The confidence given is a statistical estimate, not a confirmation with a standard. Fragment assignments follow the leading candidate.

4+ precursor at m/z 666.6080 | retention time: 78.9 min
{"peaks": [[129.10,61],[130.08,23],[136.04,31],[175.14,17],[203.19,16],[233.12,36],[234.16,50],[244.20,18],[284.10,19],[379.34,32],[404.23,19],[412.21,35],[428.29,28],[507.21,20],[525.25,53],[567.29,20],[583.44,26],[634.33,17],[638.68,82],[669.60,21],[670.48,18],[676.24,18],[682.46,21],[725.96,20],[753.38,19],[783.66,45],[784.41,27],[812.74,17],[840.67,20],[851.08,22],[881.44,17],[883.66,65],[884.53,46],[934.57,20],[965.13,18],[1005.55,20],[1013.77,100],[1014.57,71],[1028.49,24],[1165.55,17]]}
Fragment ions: 234.16 -> y2; 404.23 -> y4; 567.29 -> y5; 284.10 -> y5^2; 753.38 -> y7; 881.44 -> y8; 1028.49 -> y9; 1165.55 -> y10; 669.60 -> y12^2; 725.96 -> y13^2; 783.66 -> y14^2; 883.66 -> y16^2; 965.13 -> y17^2; 1013.77 -> y18^2; 676.24 -> y18^3; 851.08 -> y23^3; 525.25 -> b5; 129.10 -> y1-H2O; 507.21 -> b5-H2O; 583.44 -> y10^2 or y16-H2O^3; 136.04 -> immonium Y
Rank 1: LPADKIPYSLDLTAHFQSVYGISK (99%)
Modifications: none
Formula: C124H191N29O36
Mass error: +0.8 ppm
Explained intensity: 55%
Bond coverage: 15 of 23
Protein match: MGC83495 protein (vwa5a.2.L, Q6IND5)
Neutral mass: 2662.403 Da

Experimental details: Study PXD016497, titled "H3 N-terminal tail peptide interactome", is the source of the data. The specimen is from Xenopus laevis. Conditions of this sample: material: egg extract; extract: biotinylated H3.3 N-terminal tail peptide pull-down, streptavidin beads. Protein digestion was performed with trypsin. The spectra come from Orbitrap Fusion, and fragmentation was by HCD. Fragment masses are of low resolution, good to about 0.5 m/z.